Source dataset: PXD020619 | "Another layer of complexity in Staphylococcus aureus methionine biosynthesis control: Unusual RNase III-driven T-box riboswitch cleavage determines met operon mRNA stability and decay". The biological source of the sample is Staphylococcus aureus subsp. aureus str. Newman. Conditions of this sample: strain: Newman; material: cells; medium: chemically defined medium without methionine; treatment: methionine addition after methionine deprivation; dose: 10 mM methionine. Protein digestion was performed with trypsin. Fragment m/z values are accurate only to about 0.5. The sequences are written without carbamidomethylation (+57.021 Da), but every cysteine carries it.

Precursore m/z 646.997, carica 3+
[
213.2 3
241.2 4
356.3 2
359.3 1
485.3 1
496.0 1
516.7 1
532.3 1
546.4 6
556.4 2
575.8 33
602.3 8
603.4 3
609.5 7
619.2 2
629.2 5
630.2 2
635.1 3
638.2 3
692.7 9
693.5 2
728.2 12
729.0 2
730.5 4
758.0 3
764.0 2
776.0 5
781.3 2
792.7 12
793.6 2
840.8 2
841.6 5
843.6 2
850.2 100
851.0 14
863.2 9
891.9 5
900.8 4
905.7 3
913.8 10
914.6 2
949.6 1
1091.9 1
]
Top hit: (+26.02)-ITDEAYETFLKNEIAR, more likely than not
Precursor neutral mass: 1937.969 Da
Identified fragments: {"y5": 602.3, "y6 +K": 730.5, "y9++ +TFL": 546.4, "y11++ +YE": 692.7, "y12++ +A": 728.2, "y13++ +E": 792.7, "y14++ +D": 850.2, "y15++ +T": 900.8, "b2 +(+26.02)-IT": 241.2, "a2": 213.2, "y5 M+1": 603.4}